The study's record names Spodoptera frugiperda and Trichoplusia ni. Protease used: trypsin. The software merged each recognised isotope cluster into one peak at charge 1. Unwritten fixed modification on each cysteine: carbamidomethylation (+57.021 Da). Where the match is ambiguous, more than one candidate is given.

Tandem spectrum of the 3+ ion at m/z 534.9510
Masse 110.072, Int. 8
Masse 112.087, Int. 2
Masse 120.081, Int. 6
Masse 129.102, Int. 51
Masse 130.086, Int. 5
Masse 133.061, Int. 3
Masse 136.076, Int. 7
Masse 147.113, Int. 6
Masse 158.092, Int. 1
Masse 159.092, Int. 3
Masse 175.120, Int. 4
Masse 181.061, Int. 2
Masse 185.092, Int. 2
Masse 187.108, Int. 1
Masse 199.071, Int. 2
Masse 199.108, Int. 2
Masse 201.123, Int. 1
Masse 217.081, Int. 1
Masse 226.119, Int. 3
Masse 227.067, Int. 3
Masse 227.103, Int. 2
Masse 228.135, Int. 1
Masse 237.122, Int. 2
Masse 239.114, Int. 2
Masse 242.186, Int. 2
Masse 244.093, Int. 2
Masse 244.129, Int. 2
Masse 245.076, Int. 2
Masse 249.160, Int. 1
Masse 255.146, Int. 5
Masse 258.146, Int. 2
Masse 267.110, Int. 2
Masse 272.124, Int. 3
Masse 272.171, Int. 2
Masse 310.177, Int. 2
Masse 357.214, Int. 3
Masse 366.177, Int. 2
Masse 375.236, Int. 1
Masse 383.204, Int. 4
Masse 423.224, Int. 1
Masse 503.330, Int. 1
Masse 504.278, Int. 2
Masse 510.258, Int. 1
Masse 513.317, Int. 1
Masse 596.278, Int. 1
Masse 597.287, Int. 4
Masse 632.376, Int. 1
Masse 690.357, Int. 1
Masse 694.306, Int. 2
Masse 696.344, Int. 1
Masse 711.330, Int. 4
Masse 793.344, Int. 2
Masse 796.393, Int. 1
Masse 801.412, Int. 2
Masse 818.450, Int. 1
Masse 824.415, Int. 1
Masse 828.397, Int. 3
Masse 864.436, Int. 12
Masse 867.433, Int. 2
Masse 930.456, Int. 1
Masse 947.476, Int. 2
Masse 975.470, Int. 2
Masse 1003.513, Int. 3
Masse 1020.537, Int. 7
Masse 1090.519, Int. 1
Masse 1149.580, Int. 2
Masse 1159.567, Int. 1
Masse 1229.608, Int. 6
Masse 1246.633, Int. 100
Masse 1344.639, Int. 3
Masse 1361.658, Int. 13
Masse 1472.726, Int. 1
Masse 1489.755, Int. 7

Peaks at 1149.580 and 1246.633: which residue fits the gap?
The step is 97.053; proline (P) has residue mass 97.053 and matches it.

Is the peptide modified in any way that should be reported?
No, none to report.

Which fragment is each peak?
y1 +R	175.12
y2 +P	272.17
y5 +YNF	696.34
y7 +PA	864.44
y8 +R	1020.54
y9 +E	1149.58
y10 +P	1246.63
y11 +D	1361.66
y12 +K	1489.76
b2 +IK	242.19
b3 +D	357.21
y1-NH3	158.09
y2-NH3	255.15
y8-NH3	1003.51
y10-NH3	1229.61
y11-NH3	1344.64
y12-NH3	1472.73
b7-H2O	818.45
internal PE-CO	199.11
internal PE	227.10
internal KD	244.13
internal PER	383.20
R-NH3 immonium	112.09
F immonium	120.08
Y immonium	136.08

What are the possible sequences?
IKDPERPAYNFPR, probability 0.99

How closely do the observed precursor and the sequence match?
Compared with the calculated m/z (534.9511), the error amounts to -0.2 ppm.

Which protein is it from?
SFRICE_035311 (SFRICE_035311, A0A2H1WQL2, Spodoptera frugiperda), residues 154 to 166.

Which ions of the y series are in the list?
y1, y2, y5, y7, y8, y9, y10, y11 and y12.